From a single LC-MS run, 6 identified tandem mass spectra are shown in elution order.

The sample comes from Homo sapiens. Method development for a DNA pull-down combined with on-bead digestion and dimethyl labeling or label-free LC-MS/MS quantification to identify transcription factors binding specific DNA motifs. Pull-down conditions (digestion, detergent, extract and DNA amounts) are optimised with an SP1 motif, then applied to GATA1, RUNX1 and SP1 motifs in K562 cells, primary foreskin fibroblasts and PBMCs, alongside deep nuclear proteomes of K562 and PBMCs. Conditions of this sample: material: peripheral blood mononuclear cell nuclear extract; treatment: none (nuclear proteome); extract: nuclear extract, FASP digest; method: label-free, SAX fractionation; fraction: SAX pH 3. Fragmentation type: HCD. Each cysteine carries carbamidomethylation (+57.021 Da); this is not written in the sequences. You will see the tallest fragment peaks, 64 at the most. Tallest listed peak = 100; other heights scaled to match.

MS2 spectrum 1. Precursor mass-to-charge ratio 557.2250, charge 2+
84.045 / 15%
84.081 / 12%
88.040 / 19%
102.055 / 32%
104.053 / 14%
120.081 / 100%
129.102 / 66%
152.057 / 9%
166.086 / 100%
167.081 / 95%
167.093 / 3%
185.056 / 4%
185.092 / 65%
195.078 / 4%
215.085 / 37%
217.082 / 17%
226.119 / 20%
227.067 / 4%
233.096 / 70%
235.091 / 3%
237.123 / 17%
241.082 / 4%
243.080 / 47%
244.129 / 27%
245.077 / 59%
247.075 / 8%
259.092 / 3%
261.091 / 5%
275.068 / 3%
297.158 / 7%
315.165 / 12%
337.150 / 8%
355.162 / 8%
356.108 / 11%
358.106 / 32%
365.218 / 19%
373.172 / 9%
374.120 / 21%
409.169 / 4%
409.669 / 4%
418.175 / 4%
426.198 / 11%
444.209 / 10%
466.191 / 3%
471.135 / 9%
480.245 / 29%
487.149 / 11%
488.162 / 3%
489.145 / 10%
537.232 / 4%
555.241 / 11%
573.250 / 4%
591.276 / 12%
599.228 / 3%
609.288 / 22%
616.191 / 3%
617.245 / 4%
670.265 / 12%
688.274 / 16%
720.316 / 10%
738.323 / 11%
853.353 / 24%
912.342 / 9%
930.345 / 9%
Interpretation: EMDEEDKAF
Conf.: 0.99
Modifications: none; Molecular formula: C46H68N10O20S; Theoretical neutral mass: 1112.4332 Da; Precursor error: +2.0 ppm; Matched intensity: 66%
Peak annotations:
84.045 / 15% immonium E-H2O
84.081 / 12% immonium K-NH3
88.040 / 19% immonium D
102.055 / 32% a_1
104.053 / 14% immonium M
120.081 / 100% immonium F
129.102 / 66% unknown
152.057 / 9% unknown
166.086 / 100% y_1
167.081 / 95% unknown
167.093 / 3% unknown
185.056 / 4% unknown
185.092 / 65% unknown
195.078 / 4% unknown
215.085 / 37% unknown
217.082 / 17% int DE-CO
226.119 / 20% unknown
227.067 / 4% int DE-H2O
233.096 / 70% a_2
235.091 / 3% unknown
237.123 / 17% y_2
241.082 / 4% int EE-H2O
243.080 / 47% b_2-H2O
244.129 / 27% int DK
245.077 / 59% int DE
247.075 / 8% int MD
259.092 / 3% int EE
261.091 / 5% b_2
275.068 / 3% unknown
297.158 / 7% unknown
315.165 / 12% int DKA
337.150 / 8% unknown
355.162 / 8% int EDK-H2O
356.108 / 11% int DEE-H2O
358.106 / 32% b_3-H2O
365.218 / 19% y_3
373.172 / 9% int EDK
374.120 / 21% int DEE
409.169 / 4% unknown
409.669 / 4% unknown
418.175 / 4% y_7-H2O++
426.198 / 11% unknown
444.209 / 10% int EDKA
466.191 / 3% unknown
471.135 / 9% unknown
480.245 / 29% y_4
487.149 / 11% b_4-H2O
488.162 / 3% unknown
489.145 / 10% int DEED
537.232 / 4% unknown
555.241 / 11% unknown
573.250 / 4% unknown
591.276 / 12% y_5-H2O
599.228 / 3% unknown
609.288 / 22% y_5
616.191 / 3% b_5-H2O
617.245 / 4% unknown
670.265 / 12% unknown
688.274 / 16% unknown
720.316 / 10% y_6-H2O
738.323 / 11% y_6
853.353 / 24% y_7
912.342 / 9% unknown
930.345 / 9% b_8-H2O

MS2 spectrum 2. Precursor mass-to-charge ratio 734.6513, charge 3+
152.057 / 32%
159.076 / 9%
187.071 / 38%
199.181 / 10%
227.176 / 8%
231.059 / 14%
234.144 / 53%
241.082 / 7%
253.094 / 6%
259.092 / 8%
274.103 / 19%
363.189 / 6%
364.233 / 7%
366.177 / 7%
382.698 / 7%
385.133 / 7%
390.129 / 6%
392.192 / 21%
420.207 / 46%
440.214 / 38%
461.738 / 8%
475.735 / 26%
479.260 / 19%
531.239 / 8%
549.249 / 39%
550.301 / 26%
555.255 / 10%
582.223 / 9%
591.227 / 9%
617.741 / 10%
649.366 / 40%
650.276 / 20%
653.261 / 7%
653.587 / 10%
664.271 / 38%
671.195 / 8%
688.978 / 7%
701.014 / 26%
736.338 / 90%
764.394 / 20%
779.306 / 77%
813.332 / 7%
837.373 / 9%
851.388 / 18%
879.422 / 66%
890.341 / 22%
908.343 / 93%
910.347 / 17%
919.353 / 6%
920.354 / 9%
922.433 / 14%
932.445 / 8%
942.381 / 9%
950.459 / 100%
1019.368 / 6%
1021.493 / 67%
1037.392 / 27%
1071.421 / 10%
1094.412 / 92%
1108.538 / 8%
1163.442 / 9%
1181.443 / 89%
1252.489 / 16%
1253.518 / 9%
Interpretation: LLHDAVDDAASGEEDDEGESK
Conf.: 0.99
Modifications: none; Molecular formula: C88H136N24O42; Theoretical neutral mass: 2200.9244 Da; Precursor error: +3.5 ppm; Matched intensity: 77%
Peak annotations:
152.057 / 32% unknown
159.076 / 9% int AS
187.071 / 38% int DA
199.181 / 10% a_2
227.176 / 8% b_2
231.059 / 14% unknown
234.144 / 53% y_2
241.082 / 7% int EE-H2O
253.094 / 6% int HD
259.092 / 8% int EE
274.103 / 19% int SGE
363.189 / 6% y_3
364.233 / 7% b_3
366.177 / 7% int LHD
382.698 / 7% b_7++
385.133 / 7% unknown
390.129 / 6% unknown
392.192 / 21% unknown
420.207 / 46% y_4
440.214 / 38% b_8++
461.738 / 8% unknown
475.735 / 26% b_9++
479.260 / 19% b_4
531.239 / 8% y_5-H2O
549.249 / 39% y_5
550.301 / 26% b_5
555.255 / 10% unknown
582.223 / 9% y_11-H2O++
591.227 / 9% y_11++
617.741 / 10% y_12-H2O++
649.366 / 40% b_6
650.276 / 20% unknown
653.261 / 7% y_13-H2O++
653.587 / 10% unknown
664.271 / 38% y_6
671.195 / 8% unknown
688.978 / 7% unknown
701.014 / 26% unknown
736.338 / 90% unknown
764.394 / 20% b_7
779.306 / 77% y_7
813.332 / 7% unknown
837.373 / 9% unknown
851.388 / 18% unknown
879.422 / 66% b_8
890.341 / 22% y_8-H2O
908.343 / 93% y_8
910.347 / 17% unknown
919.353 / 6% unknown
920.354 / 9% unknown
922.433 / 14% unknown
932.445 / 8% b_9-H2O
942.381 / 9% unknown
950.459 / 100% b_9
1019.368 / 6% y_9-H2O
1021.493 / 67% b_10
1037.392 / 27% y_9
1071.421 / 10% unknown
1094.412 / 92% y_10
1108.538 / 8% b_11
1163.442 / 9% y_11-H2O
1181.443 / 89% y_11
1252.489 / 16% y_12
1253.518 / 9% unknown

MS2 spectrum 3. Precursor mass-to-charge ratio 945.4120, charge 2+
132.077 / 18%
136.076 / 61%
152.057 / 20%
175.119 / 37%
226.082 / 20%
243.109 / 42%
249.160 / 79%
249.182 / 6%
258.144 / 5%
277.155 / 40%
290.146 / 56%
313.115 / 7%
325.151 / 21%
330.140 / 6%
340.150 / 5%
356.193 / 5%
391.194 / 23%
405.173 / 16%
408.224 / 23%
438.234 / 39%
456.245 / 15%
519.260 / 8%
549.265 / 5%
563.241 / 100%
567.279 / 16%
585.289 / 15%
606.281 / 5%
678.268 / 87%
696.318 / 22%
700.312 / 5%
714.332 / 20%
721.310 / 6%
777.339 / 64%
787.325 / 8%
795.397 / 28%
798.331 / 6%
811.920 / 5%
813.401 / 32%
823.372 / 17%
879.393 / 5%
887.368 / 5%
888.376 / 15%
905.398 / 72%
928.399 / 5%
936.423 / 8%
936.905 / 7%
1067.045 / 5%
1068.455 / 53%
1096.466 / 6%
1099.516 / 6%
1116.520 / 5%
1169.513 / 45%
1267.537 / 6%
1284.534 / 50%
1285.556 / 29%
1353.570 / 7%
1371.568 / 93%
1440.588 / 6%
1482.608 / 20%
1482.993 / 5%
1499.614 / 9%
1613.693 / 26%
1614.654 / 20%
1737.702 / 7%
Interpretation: YLNQSDTYQVDGTDDR
Conf.: 0.99
Modifications: none; Molecular formula: C78H116N22O33; Theoretical neutral mass: 1888.8075 Da; Precursor error: +1.0 ppm; Matched intensity: 67%
Peak annotations:
132.077 / 18% unknown
136.076 / 61% immonium Y
152.057 / 20% unknown
175.119 / 37% y_1
226.082 / 20% unknown
243.109 / 42% int NQ
249.160 / 79% a_2
249.182 / 6% unknown
258.144 / 5% unknown
277.155 / 40% b_2
290.146 / 56% y_2
313.115 / 7% unknown
325.151 / 21% unknown
330.140 / 6% int NQS
340.150 / 5% unknown
356.193 / 5% int LNQ
391.194 / 23% b_3
405.173 / 16% y_3
408.224 / 23% unknown
438.234 / 39% unknown
456.245 / 15% unknown
519.260 / 8% b_4
549.265 / 5% unknown
563.241 / 100% y_5
567.279 / 16% unknown
585.289 / 15% unknown
606.281 / 5% b_5
678.268 / 87% y_6
696.318 / 22% unknown
700.312 / 5% unknown
714.332 / 20% unknown
721.310 / 6% b_6
777.339 / 64% y_7
787.325 / 8% unknown
795.397 / 28% unknown
798.331 / 6% y_14-H2O++
811.920 / 5% unknown
813.401 / 32% unknown
823.372 / 17% unknown
879.393 / 5% unknown
887.368 / 5% unknown
888.376 / 15% y_8-NH3
905.398 / 72% y_8
928.399 / 5% unknown
936.423 / 8% unknown
936.905 / 7% prec-NH3++
1067.045 / 5% unknown
1068.455 / 53% y_9
1096.466 / 6% b_9-NH3
1099.516 / 6% unknown
1116.520 / 5% unknown
1169.513 / 45% y_10
1267.537 / 6% unknown
1284.534 / 50% y_11
1285.556 / 29% unknown
1353.570 / 7% y_12-H2O
1371.568 / 93% y_12
1440.588 / 6% unknown
1482.608 / 20% y_13-NH3
1482.993 / 5% unknown
1499.614 / 9% y_13
1613.693 / 26% unknown
1614.654 / 20% unknown
1737.702 / 7% unknown

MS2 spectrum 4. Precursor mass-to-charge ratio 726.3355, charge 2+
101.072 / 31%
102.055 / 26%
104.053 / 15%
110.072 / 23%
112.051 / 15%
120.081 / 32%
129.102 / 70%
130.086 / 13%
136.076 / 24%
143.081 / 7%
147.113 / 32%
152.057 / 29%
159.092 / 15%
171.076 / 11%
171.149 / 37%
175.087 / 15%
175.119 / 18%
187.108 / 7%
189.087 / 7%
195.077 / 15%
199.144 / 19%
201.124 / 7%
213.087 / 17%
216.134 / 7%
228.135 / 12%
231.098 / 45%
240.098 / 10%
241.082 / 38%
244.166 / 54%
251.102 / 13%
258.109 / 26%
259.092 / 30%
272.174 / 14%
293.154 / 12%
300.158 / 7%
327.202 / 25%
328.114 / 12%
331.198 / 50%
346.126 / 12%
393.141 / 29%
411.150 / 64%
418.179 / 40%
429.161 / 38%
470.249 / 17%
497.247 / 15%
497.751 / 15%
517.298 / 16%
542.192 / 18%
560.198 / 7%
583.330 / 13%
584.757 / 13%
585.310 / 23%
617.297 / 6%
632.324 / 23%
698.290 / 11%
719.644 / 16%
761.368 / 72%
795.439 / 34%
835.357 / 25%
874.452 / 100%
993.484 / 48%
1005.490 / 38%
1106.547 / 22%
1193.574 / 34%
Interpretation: EESTMLEDSVSPK
Conf.: 0.99
Modifications: none; Molecular formula: C59H98N14O26S; Theoretical neutral mass: 1450.6497 Da; Precursor error: +4.6 ppm; Matched intensity: 49%
Peak annotations:
101.072 / 31% unknown
102.055 / 26% a_1
104.053 / 15% immonium M
110.072 / 23% unknown
112.051 / 15% unknown
120.081 / 32% unknown
129.102 / 70% y_1-H2O
130.086 / 13% y_1-NH3
136.076 / 24% unknown
143.081 / 7% unknown
147.113 / 32% y_1
152.057 / 29% unknown
159.092 / 15% unknown
171.076 / 11% int ST-H2O
171.149 / 37% unknown
175.087 / 15% unknown
175.119 / 18% unknown
187.108 / 7% int SV
189.087 / 7% int ST
195.077 / 15% unknown
199.144 / 19% unknown
201.124 / 7% unknown
213.087 / 17% unknown
216.134 / 7% unknown
228.135 / 12% unknown
231.098 / 45% a_2
240.098 / 10% unknown
241.082 / 38% b_2-H2O
244.166 / 54% y_2
251.102 / 13% unknown
258.109 / 26% unknown
259.092 / 30% b_2
272.174 / 14% unknown
293.154 / 12% unknown
300.158 / 7% unknown
327.202 / 25% unknown
328.114 / 12% b_3-H2O
331.198 / 50% y_3
346.126 / 12% b_3
393.141 / 29% unknown
411.150 / 64% unknown
418.179 / 40% unknown
429.161 / 38% b_4-H2O
470.249 / 17% unknown
497.247 / 15% unknown
497.751 / 15% unknown
517.298 / 16% y_5
542.192 / 18% unknown
560.198 / 7% b_5-H2O
583.330 / 13% unknown
584.757 / 13% unknown
585.310 / 23% unknown
617.297 / 6% unknown
632.324 / 23% y_6
698.290 / 11% unknown
719.644 / 16% unknown
761.368 / 72% y_7
795.439 / 34% unknown
835.357 / 25% unknown
874.452 / 100% y_8
993.484 / 48% unknown
1005.490 / 38% y_9
1106.547 / 22% y_10
1193.574 / 34% y_11

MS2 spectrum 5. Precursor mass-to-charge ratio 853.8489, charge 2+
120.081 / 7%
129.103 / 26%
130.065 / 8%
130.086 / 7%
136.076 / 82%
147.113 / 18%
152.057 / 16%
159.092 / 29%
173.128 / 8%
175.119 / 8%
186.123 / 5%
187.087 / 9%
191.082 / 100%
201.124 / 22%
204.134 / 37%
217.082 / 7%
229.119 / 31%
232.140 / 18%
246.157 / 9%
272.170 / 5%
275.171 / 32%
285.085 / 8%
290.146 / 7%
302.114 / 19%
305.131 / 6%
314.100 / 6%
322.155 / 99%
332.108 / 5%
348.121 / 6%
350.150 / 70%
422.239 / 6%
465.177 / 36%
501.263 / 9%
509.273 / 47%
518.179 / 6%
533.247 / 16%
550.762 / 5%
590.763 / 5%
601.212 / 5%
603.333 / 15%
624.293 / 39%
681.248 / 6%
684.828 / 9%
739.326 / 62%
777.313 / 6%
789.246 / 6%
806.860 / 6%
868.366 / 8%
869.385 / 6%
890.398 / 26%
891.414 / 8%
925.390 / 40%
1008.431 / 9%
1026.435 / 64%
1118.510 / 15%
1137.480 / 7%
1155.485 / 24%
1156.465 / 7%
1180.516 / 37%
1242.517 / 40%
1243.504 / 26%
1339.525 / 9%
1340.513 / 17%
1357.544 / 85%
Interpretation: YWDSETGEN(deam)DSFAGK
Conf.: 0.99
Modifications: deamidation on N9; Molecular formula: C74H99N17O30; Theoretical neutral mass: 1705.6744 Da; Precursor error: +5.2 ppm; Matched intensity: 67%
Peak annotations:
120.081 / 7% immonium F
129.103 / 26% y_1-H2O
130.065 / 8% unknown
130.086 / 7% y_1-NH3
136.076 / 82% immonium Y
147.113 / 18% y_1
152.057 / 16% unknown
159.092 / 29% immonium W
173.128 / 8% unknown
175.119 / 8% unknown
186.123 / 5% y_2-H2O
187.087 / 9% unknown
191.082 / 100% unknown
201.124 / 22% unknown
204.134 / 37% y_2
217.082 / 7% int SE
229.119 / 31% unknown
232.140 / 18% unknown
246.157 / 9% unknown
272.170 / 5% unknown
275.171 / 32% y_3
285.085 / 8% unknown
290.146 / 7% unknown
302.114 / 19% int WD
305.131 / 6% unknown
314.100 / 6% int DSE-H2O
322.155 / 99% a_2
332.108 / 5% int DSE
348.121 / 6% unknown
350.150 / 70% b_2
422.239 / 6% y_4
465.177 / 36% b_3
501.263 / 9% unknown
509.273 / 47% y_5
518.179 / 6% unknown
533.247 / 16% unknown
550.762 / 5% unknown
590.763 / 5% unknown
601.212 / 5% unknown
603.333 / 15% unknown
624.293 / 39% y_6
681.248 / 6% b_5
684.828 / 9% unknown
739.326 / 62% y_7
777.313 / 6% unknown
789.246 / 6% unknown
806.860 / 6% unknown
868.366 / 8% y_8
869.385 / 6% unknown
890.398 / 26% unknown
891.414 / 8% unknown
925.390 / 40% y_9
1008.431 / 9% y_10-H2O
1026.435 / 64% y_10
1118.510 / 15% unknown
1137.480 / 7% y_11-H2O
1155.485 / 24% y_11
1156.465 / 7% unknown
1180.516 / 37% unknown
1242.517 / 40% y_12
1243.504 / 26% unknown
1339.525 / 9% y_13-H2O
1340.513 / 17% y_13-NH3
1357.544 / 85% y_13

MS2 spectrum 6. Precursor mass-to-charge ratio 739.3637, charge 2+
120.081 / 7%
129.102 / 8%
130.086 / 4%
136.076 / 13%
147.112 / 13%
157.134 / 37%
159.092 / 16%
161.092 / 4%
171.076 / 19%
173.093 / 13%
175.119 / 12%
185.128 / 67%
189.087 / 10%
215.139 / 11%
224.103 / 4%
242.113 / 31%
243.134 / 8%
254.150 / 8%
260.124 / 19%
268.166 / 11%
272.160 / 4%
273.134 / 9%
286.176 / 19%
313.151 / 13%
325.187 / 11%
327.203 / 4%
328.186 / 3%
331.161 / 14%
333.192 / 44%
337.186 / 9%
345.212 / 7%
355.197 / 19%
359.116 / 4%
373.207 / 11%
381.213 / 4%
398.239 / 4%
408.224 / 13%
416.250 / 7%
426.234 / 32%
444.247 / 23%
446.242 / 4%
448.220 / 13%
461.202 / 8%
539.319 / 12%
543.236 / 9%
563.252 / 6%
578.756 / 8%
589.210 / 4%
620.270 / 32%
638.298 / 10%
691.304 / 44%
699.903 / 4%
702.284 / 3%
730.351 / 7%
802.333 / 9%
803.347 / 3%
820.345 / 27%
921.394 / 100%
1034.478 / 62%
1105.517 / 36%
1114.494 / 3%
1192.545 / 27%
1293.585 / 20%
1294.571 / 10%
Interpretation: LATSAITEAGDDWK
Conf.: 0.99
Modifications: none; Molecular formula: C64H100N16O24; Theoretical neutral mass: 1476.7096 Da; Precursor error: +2.2 ppm; Matched intensity: 84%
Peak annotations:
120.081 / 7% unknown
129.102 / 8% y_1-H2O
130.086 / 4% y_1-NH3
136.076 / 13% unknown
147.112 / 13% y_1
157.134 / 37% a_2
159.092 / 16% immonium W
161.092 / 4% int TS-CO
171.076 / 19% int TS-H2O
173.093 / 13% int AT
175.119 / 12% unknown
185.128 / 67% b_2
189.087 / 10% int TS
215.139 / 11% int IT
224.103 / 4% unknown
242.113 / 31% int ATS-H2O
243.134 / 8% unknown
254.150 / 8% int SAI-H2O
260.124 / 19% int ATS
268.166 / 11% b_3-H2O
272.160 / 4% int SAI
273.134 / 9% unknown
286.176 / 19% b_3
313.151 / 13% unknown
325.187 / 11% unknown
327.203 / 4% unknown
328.186 / 3% unknown
331.161 / 14% int ATSA
333.192 / 44% y_2
337.186 / 9% unknown
345.212 / 7% a_4
355.197 / 19% b_4-H2O
359.116 / 4% int AGDD
373.207 / 11% b_4
381.213 / 4% unknown
398.239 / 4% unknown
408.224 / 13% unknown
416.250 / 7% a_5
426.234 / 32% b_5-H2O
444.247 / 23% b_5
446.242 / 4% unknown
448.220 / 13% y_3
461.202 / 8% y_8++
539.319 / 12% b_6-H2O
543.236 / 9% unknown
563.252 / 6% y_4
578.756 / 8% unknown
589.210 / 4% unknown
620.270 / 32% y_5
638.298 / 10% y_12-H2O++
691.304 / 44% y_6
699.903 / 4% unknown
702.284 / 3% unknown
730.351 / 7% prec-H2O++
802.333 / 9% y_7-H2O
803.347 / 3% unknown
820.345 / 27% y_7
921.394 / 100% y_8
1034.478 / 62% y_9
1105.517 / 36% y_10
1114.494 / 3% unknown
1192.545 / 27% y_11
1293.585 / 20% y_12
1294.571 / 10% unknown